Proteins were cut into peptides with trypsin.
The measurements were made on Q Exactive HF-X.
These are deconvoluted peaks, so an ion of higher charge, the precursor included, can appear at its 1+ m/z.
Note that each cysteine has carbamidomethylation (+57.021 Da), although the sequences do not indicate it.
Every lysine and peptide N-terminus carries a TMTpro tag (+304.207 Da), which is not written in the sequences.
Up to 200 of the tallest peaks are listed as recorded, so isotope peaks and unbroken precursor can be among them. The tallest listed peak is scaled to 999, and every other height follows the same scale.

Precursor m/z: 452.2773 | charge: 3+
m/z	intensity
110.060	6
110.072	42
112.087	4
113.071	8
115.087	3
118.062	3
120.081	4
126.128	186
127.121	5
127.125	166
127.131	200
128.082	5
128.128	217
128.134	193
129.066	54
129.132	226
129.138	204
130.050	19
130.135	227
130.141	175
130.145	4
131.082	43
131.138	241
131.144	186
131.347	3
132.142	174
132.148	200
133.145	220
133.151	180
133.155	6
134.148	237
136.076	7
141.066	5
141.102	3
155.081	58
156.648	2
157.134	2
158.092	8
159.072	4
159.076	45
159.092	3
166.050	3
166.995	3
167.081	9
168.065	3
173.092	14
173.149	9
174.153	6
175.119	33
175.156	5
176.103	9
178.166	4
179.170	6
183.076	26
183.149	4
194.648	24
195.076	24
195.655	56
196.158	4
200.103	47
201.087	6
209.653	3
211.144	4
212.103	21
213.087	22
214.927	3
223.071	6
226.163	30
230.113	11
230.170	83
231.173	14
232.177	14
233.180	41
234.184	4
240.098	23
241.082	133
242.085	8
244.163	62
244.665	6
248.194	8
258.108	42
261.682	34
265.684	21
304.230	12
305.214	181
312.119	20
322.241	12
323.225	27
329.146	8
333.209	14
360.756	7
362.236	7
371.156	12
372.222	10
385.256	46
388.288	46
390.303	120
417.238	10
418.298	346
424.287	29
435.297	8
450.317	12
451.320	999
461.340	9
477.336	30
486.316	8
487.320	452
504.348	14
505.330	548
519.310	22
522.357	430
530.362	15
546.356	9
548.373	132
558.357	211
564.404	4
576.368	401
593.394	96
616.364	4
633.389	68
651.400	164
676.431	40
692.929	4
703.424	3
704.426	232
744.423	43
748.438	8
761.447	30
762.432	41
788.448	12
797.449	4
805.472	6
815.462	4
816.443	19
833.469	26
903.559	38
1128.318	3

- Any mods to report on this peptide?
  No.

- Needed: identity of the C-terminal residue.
  Lysine (K)

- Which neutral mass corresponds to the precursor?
  1353.810 Da. Working: subtract the proton mass 1.00728 from the m/z, then multiply by 3.

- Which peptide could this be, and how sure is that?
  ISAQEAK, 0.99

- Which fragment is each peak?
  b2 505.330 | b2-H2O 487.320 | y2 522.357 | b3 576.368 | b1 418.298 | tag reporter 131.138 | tag reporter 134.148 | b4 704.426 | tag reporter 130.135 | tag reporter 129.132 | tag reporter 133.145 | tag reporter 128.128 | b3-H2O 558.357 | tag reporter 129.138 | tag reporter 132.148 | tag reporter 127.131 | tag reporter 128.134 | tag reporter 126.128 | tag reporter 131.144 | tag ion 305.214 | tag reporter 133.151 | tag reporter 130.141 | tag reporter 132.142 | tag reporter 127.125 | y3 651.400 | a3 548.373 | a1 390.303 | y3-H2O 633.389 | int(AQ) 200.103 | int(SA) 159.076 | int(SA-CO) 131.082 | int(QE) 258.108 | y4-NH3 762.432 | a4 676.431 | y2++ 261.682 | y4-H2O 761.447 | y1++ 226.163 | a2 477.336 | int(EA-H2O) 183.076 | b5 833.469 | int(QE-H2O) 240.098 | b5-NH3 816.443 | y2-H2O 504.348 | int(EA-CO) 173.092 | int(QE-CO) 230.113 | y5-NH3++ 417.238 | int(AQE) 329.146 | a5 805.472 | int(EA) 201.087 | tag reporter 133.155 | int(SA-H2O) 141.066 | tag reporter 127.121 | tag reporter 130.145 | b5-H2O 815.462

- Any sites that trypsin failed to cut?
  Zero missed sites.

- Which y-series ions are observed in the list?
  y1, y2 and y3.